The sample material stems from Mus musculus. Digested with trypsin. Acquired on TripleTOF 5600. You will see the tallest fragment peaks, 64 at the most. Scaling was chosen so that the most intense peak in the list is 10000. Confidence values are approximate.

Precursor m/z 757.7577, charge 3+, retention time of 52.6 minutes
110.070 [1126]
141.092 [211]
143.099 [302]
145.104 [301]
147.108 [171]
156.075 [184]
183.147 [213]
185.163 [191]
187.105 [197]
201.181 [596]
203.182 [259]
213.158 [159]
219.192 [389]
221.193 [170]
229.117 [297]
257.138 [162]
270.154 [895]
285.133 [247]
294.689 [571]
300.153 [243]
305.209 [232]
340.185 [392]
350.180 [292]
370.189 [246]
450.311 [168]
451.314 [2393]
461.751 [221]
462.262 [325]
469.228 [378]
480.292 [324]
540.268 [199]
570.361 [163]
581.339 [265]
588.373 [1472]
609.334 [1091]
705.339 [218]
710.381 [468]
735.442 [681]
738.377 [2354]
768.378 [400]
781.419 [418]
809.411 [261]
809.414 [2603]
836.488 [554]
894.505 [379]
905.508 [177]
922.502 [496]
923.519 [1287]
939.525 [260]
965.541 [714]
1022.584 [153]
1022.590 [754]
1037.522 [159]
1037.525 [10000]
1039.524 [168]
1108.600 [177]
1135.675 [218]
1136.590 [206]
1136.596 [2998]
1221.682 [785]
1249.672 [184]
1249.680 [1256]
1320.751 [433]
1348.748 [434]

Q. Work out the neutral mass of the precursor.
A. The neutral mass is 2270.251 Da, from (m/z − 1.00728) × 3.

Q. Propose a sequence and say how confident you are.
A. [+42.0106]-ARPLEEALDVIVSTFHK[+304.2054] - firm, 99%

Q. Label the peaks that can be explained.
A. [(110.070, "imm H"), (185.163, "int(VI-CO)"), (187.105, "int(VS)"), (213.158, "int(VI)"), (229.117, "int(LD)"), (257.138, "int(FH-CO)"), (270.154, "b2"), (285.133, "int(FH)"), (294.689, "y2²⁺"), (300.153, "int(ALD)"), (340.185, "int(PLE)"), (350.180, "b3-NH3"), (451.314, "y1"), (461.751, "b8²⁺"), (462.262, "y5²⁺"), (469.228, "int(PLEE)"), (480.292, "b4"), (540.268, "int(PLEEA)"), (570.361, "y2-H2O"), (581.339, "a5"), (588.373, "y2"), (609.334, "b5"), (710.381, "a6"), (735.442, "y3"), (738.377, "b6"), (781.419, "a7"), (809.414, "b7"), (836.488, "y4"), (894.505, "a8"), (905.508, "y5-H2O"), (922.502, "b8"), (923.519, "y5"), (1022.590, "y6"), (1037.525, "b9"), (1108.600, "a10"), (1135.675, "y7"), (1136.596, "b10"), (1221.682, "a11"), (1249.680, "b11"), (1320.751, "a12"), (1348.748, "b12")]

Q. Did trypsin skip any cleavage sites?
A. Missed cleavages: none.